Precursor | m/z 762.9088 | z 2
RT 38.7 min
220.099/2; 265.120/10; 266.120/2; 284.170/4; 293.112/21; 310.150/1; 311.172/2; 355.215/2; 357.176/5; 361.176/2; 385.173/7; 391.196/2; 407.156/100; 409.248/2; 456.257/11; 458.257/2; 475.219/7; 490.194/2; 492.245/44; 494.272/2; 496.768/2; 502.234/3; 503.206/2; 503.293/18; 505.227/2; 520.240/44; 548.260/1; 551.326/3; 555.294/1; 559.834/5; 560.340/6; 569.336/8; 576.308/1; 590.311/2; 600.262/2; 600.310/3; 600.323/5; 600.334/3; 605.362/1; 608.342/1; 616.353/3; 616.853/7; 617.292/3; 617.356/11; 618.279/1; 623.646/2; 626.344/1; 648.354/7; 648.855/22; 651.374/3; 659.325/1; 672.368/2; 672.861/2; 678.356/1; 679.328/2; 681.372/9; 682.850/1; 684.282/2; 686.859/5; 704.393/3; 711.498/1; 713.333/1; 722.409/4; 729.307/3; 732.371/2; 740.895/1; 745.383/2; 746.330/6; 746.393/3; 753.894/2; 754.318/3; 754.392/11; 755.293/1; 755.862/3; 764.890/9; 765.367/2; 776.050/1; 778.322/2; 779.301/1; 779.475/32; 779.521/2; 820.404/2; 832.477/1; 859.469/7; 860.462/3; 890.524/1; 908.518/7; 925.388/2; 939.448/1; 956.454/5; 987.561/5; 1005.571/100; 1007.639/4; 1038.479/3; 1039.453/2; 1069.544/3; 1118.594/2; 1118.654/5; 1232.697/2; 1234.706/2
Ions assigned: y2+ +HK (284.170), y4+ +TA (456.257), y5+ +L (569.336), y7+ +PI (779.475), y8+ +E (908.518), y9+ +P (1005.571), y9++ (503.293), y10+ +L (1118.654), y10++ (559.834), y11+ +N (1232.697), y11++ (616.853), y12++ +E (681.372), b2+ +YE (293.112), b3+ +N (407.156), b4+ +L (520.240), b5+ +P (617.292), b6+ +E (746.330), b9+ +PIL (1069.544), y5-H2O+ (551.326), y9-H2O+ (987.561), y11-NH3++ (608.342), y12-H2O++ (672.368), y12-NH3++ (672.861), b4-H2O+ (502.234), b4-NH3+ (503.206), b5-NH3+ (600.262), b6-NH3+ (729.307), b8-NH3+ (939.448), a2+ (265.120), a4+ (492.245), parent-H2O++ (753.894), parent-NH3++ (754.392), int. TAH (310.150), int. ENL (357.176), int. PEPILT (651.374), y10++ isotope (560.340)
Top hit: YENLPEPILTAHK
Certainty: 99%
Formula: C70H109N17O21; Theoretical neutral mass: 1523.7984 Da; Precursor error: +3.0 ppm; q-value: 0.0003

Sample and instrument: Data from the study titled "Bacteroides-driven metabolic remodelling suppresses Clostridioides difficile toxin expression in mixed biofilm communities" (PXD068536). This sample is of Phocaeicola dorei CL02T00C15 origin. Recorded for this sample: strain: CL02T00C15; medium: SAB+ broth. Protease: trypsin. The mass spectrometer used for acquisition was timsTOF Pro.